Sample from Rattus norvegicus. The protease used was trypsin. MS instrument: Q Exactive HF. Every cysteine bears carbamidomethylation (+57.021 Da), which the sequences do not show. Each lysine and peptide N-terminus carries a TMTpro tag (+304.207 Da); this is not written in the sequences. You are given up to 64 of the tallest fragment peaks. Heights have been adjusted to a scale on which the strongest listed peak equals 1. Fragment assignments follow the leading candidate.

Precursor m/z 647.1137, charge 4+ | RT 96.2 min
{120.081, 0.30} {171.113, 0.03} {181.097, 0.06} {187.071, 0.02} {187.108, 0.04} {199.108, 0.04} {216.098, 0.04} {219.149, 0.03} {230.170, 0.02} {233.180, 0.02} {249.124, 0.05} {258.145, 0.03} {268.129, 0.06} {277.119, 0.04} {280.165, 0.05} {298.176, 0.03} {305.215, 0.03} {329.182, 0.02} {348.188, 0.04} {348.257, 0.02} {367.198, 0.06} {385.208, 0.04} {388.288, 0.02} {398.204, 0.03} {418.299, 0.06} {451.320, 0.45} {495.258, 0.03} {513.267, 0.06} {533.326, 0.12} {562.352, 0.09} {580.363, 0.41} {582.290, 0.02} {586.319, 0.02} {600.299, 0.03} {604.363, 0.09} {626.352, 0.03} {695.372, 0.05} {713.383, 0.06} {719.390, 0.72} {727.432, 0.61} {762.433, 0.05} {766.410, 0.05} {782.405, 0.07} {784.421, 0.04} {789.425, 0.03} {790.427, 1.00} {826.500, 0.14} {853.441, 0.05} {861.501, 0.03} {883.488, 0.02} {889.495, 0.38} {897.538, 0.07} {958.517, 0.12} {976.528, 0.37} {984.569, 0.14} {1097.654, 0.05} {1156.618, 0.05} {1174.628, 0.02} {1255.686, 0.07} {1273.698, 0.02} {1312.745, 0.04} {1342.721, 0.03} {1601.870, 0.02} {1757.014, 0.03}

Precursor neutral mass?
It comes to 2584.426 Da, via (m/z − 1.00728) × 4.

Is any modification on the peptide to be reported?
No reportable modification.

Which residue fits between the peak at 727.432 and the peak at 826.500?
The observed gap, 99.068, agrees with the residue mass of valine (V), 99.068.

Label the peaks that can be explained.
{"790.427": "b5", "719.390": "b4", "727.432": "y3", "451.320": "y1", "580.363": "y2", "889.495": "b6", "976.528": "b7", "120.081": "F immonium", "826.500": "y4", "984.569": "y6", "958.517": "b7-18", "533.326": "b2", "604.363": "b3", "562.352": "y2-18", "897.538": "y5", "1255.686": "b10-18", "418.299": "b1", "181.097": "internal PT-18", "513.267": "internal PTVSQ", "1097.654": "y7", "249.124": "internal FE-28", "280.165": "internal PTV-18", "762.433": "a5", "1156.618": "b9-18", "216.098": "internal SQ", "1312.745": "y9", "277.119": "internal FE", "385.208": "internal VSPT", "199.108": "internal PT", "187.108": "internal VS", "305.215": "whole tag", "626.352": "internal PTVSQL", "861.501": "a6", "171.113": "internal AV", "1342.721": "b11-18", "258.145": "internal AVS", "298.176": "internal PTV", "1601.870": "b13", "329.182": "internal SQL", "187.071": "internal DA", "1174.628": "b9", "1273.698": "b10"}

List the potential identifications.
#1 LDADAVSPTVSQLSAVFEK: 99%

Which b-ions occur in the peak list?
b1, b2, b3, b4, b5, b6, b7, b9, b10 and b13.

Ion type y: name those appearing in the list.
y1, y2, y3, y4, y5, y6, y7 and y9.